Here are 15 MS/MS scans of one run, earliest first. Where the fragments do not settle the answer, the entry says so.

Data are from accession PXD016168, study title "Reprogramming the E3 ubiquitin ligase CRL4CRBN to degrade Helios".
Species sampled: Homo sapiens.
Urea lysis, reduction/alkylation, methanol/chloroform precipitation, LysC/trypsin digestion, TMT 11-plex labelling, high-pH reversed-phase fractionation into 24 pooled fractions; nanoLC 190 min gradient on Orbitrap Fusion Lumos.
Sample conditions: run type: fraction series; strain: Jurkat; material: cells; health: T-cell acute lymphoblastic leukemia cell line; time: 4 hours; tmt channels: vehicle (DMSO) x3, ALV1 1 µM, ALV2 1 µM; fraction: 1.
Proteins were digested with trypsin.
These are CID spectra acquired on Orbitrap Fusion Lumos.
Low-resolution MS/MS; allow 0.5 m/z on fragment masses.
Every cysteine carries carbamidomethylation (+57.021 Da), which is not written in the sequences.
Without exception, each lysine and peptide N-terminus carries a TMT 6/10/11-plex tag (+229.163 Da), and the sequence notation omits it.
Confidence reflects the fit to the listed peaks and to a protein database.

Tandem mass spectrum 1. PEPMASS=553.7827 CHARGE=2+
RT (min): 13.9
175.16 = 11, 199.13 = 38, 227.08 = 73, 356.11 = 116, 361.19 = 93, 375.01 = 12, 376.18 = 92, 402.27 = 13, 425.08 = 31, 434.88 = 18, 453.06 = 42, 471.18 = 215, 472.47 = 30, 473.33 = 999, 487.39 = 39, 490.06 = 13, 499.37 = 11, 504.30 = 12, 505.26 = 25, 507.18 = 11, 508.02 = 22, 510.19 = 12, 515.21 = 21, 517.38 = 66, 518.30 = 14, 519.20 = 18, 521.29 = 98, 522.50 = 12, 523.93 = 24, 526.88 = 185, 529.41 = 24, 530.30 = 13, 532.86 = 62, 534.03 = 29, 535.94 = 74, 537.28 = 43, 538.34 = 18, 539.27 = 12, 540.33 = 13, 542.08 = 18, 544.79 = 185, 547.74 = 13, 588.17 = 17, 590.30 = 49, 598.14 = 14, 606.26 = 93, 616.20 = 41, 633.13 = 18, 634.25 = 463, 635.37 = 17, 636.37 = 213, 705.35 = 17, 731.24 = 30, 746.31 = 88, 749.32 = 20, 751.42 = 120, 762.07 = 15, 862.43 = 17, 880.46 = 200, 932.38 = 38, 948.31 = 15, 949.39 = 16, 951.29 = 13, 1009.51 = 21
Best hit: unassigned
Observed mass: 1105.551 Da

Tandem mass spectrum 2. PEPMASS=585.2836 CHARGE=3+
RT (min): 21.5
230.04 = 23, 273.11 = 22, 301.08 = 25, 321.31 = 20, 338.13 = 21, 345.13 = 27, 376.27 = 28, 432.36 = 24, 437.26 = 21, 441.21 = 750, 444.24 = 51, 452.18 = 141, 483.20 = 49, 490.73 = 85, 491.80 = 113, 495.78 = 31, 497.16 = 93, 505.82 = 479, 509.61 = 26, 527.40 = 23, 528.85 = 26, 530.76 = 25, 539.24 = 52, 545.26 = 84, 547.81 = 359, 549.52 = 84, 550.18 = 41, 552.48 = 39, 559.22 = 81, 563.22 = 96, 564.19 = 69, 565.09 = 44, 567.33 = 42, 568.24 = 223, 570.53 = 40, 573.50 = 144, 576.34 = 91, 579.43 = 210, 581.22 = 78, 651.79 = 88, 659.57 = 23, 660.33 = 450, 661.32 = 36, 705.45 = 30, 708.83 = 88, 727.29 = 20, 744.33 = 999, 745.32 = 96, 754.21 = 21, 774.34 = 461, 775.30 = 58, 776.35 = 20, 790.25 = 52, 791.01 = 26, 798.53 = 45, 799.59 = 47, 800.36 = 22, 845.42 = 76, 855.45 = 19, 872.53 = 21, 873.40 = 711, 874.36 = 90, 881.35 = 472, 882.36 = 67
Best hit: unidentified
Observed mass: 1752.829 Da

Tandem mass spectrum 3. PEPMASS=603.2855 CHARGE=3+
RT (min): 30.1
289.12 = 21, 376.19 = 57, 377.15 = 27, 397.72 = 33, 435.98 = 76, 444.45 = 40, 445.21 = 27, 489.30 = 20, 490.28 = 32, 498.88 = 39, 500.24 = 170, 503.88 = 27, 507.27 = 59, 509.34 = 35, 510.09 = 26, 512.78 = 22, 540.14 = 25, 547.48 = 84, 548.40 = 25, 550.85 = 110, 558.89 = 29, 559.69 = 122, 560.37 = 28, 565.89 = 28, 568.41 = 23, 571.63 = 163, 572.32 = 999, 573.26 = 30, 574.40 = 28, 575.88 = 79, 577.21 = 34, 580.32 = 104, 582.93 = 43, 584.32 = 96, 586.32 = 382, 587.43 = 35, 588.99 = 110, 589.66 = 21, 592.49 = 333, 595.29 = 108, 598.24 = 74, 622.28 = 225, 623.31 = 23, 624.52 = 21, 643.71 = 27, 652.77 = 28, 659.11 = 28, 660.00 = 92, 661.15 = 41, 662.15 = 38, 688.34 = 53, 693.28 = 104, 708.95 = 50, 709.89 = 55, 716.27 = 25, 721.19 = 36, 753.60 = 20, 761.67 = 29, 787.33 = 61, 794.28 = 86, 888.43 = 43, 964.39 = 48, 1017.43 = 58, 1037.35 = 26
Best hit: no peptide assigned
Observed mass: 1806.835 Da

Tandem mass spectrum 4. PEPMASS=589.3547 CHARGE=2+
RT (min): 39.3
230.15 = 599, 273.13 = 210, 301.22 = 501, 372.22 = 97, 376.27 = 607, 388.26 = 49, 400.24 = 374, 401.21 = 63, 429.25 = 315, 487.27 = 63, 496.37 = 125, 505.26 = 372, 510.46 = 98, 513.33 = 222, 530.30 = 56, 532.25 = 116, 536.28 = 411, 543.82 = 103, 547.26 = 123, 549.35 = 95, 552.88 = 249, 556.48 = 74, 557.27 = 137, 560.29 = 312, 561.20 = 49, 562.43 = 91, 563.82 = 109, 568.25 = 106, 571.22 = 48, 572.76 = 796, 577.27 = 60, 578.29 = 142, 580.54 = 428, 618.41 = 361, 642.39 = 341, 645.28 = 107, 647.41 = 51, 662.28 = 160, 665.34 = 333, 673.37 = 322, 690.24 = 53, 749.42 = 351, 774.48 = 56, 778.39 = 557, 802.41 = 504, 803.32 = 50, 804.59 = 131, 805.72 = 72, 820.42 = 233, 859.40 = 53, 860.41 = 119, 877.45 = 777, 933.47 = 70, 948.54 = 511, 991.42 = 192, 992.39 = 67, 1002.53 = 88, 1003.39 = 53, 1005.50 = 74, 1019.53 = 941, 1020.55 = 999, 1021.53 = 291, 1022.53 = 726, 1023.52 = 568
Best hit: no peptide assigned
Observed mass: 1176.695 Da

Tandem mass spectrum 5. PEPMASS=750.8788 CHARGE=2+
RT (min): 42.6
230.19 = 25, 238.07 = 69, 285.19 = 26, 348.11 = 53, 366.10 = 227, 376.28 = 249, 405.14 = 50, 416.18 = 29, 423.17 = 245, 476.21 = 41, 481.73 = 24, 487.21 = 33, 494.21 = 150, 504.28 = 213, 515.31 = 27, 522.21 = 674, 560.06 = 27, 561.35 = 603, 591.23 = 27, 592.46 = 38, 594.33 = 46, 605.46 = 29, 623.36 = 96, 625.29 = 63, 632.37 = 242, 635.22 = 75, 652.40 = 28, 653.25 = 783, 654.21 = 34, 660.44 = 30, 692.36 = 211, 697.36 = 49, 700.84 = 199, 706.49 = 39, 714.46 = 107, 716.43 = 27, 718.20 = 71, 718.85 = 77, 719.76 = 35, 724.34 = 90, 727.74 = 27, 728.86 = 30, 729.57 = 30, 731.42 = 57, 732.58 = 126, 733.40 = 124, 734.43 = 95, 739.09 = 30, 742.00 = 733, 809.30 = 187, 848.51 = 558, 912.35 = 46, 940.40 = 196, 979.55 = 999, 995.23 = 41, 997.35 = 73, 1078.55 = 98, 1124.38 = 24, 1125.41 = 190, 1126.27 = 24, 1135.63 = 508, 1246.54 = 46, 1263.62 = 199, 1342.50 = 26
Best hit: no reliable match
Observed mass: 1499.743 Da

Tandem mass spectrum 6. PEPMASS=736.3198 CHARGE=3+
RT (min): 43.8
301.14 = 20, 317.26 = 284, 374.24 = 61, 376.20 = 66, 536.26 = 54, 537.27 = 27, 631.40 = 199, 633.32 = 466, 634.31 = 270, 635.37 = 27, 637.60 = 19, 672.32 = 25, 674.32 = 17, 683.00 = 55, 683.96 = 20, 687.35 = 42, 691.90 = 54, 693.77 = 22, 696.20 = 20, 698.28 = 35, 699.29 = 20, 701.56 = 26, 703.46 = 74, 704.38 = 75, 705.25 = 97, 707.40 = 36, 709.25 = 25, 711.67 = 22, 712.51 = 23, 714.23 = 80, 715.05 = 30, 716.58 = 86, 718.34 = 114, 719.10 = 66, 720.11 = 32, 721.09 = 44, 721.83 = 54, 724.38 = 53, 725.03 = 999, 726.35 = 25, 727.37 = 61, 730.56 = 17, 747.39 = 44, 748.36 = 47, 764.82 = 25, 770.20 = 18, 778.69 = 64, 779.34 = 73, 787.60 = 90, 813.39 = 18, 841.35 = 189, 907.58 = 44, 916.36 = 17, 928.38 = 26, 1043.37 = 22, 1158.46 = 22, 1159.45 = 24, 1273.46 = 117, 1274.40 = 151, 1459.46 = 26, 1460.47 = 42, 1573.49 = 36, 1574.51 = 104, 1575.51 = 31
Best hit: not identified
Observed mass: 2205.938 Da

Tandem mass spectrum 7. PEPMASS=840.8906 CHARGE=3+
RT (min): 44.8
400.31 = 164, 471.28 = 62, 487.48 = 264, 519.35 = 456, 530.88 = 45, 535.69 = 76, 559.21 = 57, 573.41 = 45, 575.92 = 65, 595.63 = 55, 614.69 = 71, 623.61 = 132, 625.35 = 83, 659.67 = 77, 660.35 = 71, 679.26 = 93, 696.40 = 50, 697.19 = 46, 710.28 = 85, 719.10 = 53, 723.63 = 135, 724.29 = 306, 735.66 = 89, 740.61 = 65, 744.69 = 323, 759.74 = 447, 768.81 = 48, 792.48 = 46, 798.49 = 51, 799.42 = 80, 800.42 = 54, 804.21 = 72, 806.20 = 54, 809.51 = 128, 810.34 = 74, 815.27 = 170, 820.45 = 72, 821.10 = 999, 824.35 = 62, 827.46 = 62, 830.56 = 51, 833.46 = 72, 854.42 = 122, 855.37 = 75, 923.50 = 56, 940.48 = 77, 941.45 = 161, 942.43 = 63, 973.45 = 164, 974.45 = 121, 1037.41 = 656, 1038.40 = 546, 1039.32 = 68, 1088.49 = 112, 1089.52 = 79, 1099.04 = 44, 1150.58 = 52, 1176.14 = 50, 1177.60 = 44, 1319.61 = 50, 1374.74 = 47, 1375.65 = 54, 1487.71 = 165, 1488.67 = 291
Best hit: not identified
Observed mass: 2519.650 Da

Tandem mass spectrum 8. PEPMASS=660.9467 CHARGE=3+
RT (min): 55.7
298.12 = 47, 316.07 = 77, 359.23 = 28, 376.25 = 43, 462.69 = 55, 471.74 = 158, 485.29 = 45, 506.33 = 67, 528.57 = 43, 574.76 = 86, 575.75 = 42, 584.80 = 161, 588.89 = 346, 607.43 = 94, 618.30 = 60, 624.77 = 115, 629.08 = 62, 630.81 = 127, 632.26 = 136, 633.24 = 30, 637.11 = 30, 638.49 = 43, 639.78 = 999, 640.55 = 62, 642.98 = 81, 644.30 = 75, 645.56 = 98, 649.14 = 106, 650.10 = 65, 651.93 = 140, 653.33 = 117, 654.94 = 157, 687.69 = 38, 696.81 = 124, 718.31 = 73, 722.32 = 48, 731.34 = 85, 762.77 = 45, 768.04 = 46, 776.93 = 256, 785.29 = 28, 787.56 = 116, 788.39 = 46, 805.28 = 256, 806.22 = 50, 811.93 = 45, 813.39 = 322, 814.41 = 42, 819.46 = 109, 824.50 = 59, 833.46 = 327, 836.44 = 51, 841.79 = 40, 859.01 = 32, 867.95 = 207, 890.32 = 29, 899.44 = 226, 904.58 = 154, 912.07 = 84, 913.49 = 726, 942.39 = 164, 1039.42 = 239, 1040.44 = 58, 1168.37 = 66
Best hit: unassigned
Observed mass: 1979.818 Da

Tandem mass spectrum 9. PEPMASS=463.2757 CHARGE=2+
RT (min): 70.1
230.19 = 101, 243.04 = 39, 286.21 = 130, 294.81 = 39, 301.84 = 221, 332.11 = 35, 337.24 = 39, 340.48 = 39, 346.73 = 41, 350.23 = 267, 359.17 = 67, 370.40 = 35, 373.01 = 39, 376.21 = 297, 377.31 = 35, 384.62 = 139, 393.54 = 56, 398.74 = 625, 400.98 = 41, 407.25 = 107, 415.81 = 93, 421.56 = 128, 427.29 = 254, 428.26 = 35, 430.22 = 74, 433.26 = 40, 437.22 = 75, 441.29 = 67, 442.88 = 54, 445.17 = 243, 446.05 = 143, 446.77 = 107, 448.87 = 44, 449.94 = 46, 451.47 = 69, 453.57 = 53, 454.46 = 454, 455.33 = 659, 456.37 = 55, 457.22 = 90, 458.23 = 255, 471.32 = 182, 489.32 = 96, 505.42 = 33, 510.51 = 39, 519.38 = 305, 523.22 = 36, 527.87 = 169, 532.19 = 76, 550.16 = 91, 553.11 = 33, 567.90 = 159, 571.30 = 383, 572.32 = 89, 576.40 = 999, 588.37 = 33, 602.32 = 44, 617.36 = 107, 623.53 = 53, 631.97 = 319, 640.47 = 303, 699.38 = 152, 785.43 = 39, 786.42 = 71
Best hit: no confident match
Observed mass: 924.537 Da

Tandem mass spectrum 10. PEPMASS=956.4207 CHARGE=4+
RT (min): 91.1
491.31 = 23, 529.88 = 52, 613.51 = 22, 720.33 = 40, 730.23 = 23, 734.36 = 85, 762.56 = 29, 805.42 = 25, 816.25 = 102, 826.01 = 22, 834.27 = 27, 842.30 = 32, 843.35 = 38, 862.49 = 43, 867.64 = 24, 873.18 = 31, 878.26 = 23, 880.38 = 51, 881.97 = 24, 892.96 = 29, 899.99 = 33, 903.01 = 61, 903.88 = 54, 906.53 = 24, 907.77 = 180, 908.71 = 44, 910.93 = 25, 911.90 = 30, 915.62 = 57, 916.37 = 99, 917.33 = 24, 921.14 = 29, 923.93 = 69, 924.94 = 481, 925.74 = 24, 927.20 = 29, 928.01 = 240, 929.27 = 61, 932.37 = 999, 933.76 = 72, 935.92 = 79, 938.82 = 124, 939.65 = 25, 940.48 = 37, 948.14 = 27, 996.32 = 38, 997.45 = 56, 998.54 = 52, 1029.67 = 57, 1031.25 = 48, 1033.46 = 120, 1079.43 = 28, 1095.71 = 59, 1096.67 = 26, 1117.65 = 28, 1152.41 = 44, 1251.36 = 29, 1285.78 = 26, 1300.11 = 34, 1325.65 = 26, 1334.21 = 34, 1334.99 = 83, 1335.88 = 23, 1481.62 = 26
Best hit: no confident match
Observed mass: 3821.654 Da

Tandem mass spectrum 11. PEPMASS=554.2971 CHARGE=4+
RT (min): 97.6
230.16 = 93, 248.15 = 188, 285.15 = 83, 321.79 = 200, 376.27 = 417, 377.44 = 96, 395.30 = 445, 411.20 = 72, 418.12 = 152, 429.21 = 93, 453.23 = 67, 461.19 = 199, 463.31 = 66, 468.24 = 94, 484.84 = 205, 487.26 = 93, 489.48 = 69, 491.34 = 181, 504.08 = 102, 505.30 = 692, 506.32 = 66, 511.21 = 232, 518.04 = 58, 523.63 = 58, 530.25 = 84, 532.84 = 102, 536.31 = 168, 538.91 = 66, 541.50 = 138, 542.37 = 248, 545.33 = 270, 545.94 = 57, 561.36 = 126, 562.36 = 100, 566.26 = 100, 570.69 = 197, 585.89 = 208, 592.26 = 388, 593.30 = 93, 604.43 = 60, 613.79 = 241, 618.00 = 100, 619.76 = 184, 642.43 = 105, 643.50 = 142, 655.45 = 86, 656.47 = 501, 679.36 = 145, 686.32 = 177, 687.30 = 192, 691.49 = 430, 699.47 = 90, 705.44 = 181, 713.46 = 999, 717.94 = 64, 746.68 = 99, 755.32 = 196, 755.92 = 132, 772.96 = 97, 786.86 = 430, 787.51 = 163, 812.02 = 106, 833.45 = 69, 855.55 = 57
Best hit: unknown
Observed mass: 2213.159 Da

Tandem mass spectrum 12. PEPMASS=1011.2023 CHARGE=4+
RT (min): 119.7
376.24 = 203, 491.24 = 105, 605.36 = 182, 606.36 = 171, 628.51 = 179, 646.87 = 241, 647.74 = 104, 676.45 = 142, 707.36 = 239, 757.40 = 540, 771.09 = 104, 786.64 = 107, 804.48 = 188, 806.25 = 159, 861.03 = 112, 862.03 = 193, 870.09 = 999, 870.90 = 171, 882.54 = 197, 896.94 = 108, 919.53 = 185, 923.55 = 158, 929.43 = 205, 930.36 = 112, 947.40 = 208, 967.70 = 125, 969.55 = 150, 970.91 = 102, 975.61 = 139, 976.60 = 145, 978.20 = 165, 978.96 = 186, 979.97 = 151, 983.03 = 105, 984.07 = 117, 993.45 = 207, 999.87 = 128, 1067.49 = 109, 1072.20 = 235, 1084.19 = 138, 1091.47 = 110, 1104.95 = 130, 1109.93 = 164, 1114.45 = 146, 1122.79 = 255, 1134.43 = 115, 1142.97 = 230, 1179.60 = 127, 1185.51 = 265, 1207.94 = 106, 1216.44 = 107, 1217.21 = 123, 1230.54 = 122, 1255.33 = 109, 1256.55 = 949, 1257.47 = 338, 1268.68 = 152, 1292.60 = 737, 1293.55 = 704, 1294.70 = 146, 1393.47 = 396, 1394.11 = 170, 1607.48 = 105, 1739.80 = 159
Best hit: EGVIEPDTDAPQEM(ox)GDENAEITEEM(ox)MDQANDK
Assignment confidence: 35%
Other candidates: EGVIEPDTDAPQEM(ox)GDENAEITEEMM(ox)DQANDK (30%); EGVIEPDTDAPQEMGDENAEITEEM(ox)M(ox)DQANDK (25%)
Observed mass: 4040.780 Da
Peak labels (top candidate):
376.24 = 203 = y1, 491.24 = 105 = y2, 605.36 = 182 = y3, 606.36 = 171 = ?, 628.51 = 179 = b4, 646.87 = 241 = ?, 647.74 = 104 = ?, 676.45 = 142 = y4, 707.36 = 239 = ?, 757.40 = 540 = b5, 771.09 = 104 = ?, 786.64 = 107 = ?, 804.48 = 188 = y5, 806.25 = 159 = ?, 861.03 = 112 = ?, 862.03 = 193 = ?, 870.09 = 999 = ?, 870.90 = 171 = ?, 882.54 = 197 = ?, 896.94 = 108 = ?, 919.53 = 185 = y6, 923.55 = 158 = ?, 929.43 = 205 = ?, 930.36 = 112 = ?, 947.40 = 208 = ?, 967.70 = 125 = ?, 969.55 = 150 = b7, 970.91 = 102 = ?, 975.61 = 139 = ?, 976.60 = 145 = ?, 978.20 = 165 = ?, 978.96 = 186 = ?, 979.97 = 151 = ?, 983.03 = 105 = ?, 984.07 = 117 = ?, 993.45 = 207 = ?, 999.87 = 128 = ?, 1067.49 = 109 = ?, 1072.20 = 235 = ?, 1084.19 = 138 = ?, 1091.47 = 110 = ?, 1104.95 = 130 = ?, 1109.93 = 164 = ?, 1114.45 = 146 = y17(2+), 1122.79 = 255 = b19(2+), 1134.43 = 115 = ?, 1142.97 = 230 = y18(2+), 1179.60 = 127 = y8-18, 1185.51 = 265 = b9, 1207.94 = 106 = ?, 1216.44 = 107 = y19(2+), 1217.21 = 123 = ?, 1230.54 = 122 = ?, 1255.33 = 109 = ?, 1256.55 = 949 = b10, 1257.47 = 338 = b10+i, 1268.68 = 152 = ?, 1292.60 = 737 = ?, 1293.55 = 704 = ?, 1294.70 = 146 = ?, 1393.47 = 396 = y22(2+), 1394.11 = 170 = ?, 1607.48 = 105 = ?, 1739.80 = 159 = b14-18

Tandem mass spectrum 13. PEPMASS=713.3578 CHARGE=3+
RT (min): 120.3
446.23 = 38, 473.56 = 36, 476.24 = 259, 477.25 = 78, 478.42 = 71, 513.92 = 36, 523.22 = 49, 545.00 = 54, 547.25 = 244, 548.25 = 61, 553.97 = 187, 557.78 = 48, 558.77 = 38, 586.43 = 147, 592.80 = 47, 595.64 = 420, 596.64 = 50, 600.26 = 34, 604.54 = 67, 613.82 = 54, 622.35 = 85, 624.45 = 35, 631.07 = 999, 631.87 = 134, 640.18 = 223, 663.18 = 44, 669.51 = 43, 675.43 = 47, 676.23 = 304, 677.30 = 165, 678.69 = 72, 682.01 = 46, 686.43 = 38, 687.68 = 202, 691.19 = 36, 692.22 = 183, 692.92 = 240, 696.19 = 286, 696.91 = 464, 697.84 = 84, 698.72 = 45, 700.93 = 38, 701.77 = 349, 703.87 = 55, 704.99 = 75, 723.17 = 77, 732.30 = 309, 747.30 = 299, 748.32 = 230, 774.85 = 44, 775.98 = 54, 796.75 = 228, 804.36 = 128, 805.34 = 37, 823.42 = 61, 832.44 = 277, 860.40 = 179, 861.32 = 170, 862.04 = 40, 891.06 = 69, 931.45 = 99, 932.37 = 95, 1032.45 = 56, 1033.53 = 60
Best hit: unknown
Observed mass: 2137.052 Da

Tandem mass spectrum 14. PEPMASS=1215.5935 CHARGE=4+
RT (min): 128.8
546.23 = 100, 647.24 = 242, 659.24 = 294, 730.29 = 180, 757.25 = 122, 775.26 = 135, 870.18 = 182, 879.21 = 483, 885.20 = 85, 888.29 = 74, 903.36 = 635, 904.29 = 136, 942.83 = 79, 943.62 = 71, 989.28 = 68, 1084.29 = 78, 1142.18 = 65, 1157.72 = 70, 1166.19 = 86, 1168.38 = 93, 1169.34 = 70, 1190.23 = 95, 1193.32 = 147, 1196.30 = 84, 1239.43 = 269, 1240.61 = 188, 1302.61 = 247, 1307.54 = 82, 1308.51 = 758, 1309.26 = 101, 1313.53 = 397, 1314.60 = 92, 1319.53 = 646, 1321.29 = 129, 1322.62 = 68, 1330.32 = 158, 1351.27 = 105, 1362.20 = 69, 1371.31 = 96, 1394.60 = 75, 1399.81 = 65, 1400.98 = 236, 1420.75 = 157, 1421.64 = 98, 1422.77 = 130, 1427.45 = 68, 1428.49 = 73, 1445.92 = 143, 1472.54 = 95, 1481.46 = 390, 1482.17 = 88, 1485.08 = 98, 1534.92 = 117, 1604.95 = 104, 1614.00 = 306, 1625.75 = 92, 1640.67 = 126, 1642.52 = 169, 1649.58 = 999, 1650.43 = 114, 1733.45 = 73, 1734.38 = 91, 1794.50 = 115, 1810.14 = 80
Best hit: unassigned
Observed mass: 4858.345 Da

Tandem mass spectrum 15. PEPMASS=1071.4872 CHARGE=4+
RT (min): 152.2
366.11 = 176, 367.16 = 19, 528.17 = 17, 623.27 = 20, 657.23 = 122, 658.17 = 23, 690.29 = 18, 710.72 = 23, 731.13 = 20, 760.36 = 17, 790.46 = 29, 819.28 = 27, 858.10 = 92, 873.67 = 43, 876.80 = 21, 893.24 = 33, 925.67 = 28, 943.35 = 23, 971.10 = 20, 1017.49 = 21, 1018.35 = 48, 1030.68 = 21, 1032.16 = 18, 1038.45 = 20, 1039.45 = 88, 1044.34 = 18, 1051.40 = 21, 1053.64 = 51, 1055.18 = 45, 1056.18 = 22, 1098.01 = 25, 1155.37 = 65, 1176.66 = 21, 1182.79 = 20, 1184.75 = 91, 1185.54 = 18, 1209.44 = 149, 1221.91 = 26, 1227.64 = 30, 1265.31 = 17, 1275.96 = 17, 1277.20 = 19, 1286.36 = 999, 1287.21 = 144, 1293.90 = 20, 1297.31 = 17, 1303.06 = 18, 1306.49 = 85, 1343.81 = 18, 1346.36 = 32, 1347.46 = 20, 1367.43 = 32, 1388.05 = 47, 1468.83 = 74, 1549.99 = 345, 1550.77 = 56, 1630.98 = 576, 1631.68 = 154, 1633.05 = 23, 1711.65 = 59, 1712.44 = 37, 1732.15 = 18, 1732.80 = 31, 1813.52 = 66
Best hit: none found
Observed mass: 4281.920 Da